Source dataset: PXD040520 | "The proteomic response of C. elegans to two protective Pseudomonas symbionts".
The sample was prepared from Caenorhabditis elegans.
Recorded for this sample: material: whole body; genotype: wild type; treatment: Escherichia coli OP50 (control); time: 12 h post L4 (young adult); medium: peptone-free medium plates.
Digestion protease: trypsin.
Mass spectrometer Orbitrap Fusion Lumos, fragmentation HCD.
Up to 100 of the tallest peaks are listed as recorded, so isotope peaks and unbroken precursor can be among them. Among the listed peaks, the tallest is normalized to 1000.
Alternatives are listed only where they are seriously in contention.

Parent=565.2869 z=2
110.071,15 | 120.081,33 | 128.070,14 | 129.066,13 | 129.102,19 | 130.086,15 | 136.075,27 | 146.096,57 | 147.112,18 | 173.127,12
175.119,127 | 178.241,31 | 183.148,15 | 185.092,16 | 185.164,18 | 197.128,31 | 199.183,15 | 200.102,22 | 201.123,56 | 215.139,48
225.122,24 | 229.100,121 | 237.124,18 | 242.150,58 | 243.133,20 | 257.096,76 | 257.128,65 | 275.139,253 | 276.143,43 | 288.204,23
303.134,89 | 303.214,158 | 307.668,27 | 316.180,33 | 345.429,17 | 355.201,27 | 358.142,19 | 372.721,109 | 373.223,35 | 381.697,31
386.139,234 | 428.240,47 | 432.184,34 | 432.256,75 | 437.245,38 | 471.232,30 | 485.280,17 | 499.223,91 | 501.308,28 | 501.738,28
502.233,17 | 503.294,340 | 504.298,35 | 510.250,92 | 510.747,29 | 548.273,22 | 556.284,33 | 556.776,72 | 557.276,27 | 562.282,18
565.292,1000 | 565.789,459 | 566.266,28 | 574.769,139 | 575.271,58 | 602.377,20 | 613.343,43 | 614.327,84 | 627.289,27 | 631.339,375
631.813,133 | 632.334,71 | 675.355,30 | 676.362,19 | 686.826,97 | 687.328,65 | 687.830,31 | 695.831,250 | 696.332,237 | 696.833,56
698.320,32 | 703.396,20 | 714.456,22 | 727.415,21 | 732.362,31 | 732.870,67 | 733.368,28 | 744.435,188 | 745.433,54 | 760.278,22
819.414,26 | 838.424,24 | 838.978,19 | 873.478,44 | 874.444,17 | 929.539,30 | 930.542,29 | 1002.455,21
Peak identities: 175.12 y1 +R, 303.21 y2 +K, 432.26 y3 +E, 503.29 y4 +A, 316.18 y5 2+ +Q, 744.44 y6 +L, 372.72 y6 2+, 873.48 y7 +E, 437.25 y7 2+, 257.10 b2 +C(+39.99)L, 386.14 b3 +E, 499.22 b4 +L, 627.29 b5 +Q, 698.32 b6 +A, 485.28 y4-H2O, 613.34 y5-H2O, 614.33 y5-NH3, 307.67 y5-NH3 2+, 727.42 y6-NH3, 428.24 y7-H2O 2+, 229.10 a2, 358.14 a3, 556.28 parent-H2O 2+, 556.78 parent-NH3 2+, 565.29 parent 2+, 200.10 int(QA), 215.14 int(LE-CO), 225.12 int(LE-H2O), 242.15 int(LQ), 243.13 int(LE), 373.22 y6 2+ 13C, 504.30 y4 13C, 557.28 parent-NH3 2+ 13C, 565.79 parent 2+ 13C, 745.43 y6 13C
Best candidate: C(+39.99)LELQAEKR
Estimated confidence: leaning, 75%
Competing matches: none